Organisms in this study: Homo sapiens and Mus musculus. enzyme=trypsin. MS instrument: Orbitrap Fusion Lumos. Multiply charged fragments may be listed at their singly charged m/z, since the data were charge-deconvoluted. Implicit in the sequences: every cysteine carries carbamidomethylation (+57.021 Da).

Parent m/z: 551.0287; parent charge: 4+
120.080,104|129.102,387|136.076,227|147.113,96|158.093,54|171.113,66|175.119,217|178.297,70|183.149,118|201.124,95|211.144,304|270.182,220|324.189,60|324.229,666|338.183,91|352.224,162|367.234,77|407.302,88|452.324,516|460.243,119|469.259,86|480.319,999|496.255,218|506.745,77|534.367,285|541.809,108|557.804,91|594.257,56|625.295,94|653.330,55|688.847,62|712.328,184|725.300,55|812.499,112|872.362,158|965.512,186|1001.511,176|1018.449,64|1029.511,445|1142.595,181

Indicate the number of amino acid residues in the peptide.
18 residues in total.

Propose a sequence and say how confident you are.
KRHEM(+15.99)PPHIYAISESAYR
Probability correct: 98%

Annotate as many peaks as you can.
136.08 (Y immonium), 158.09 (y1-NH3+), 175.12 (y1+), 338.18 (y2+), 496.26 (y4+), 506.75 (b8-NH3++), 625.30 (y5+), 653.33 (b10++), 688.85 (b11++), 712.33 (y6+), 965.51 (b8-CH4SO+), 1001.51 (a8+), 1029.51 (b8+), 1142.60 (b9+)

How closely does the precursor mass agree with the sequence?
Theoretical m/z = 551.0285, thus error = +0.4 ppm.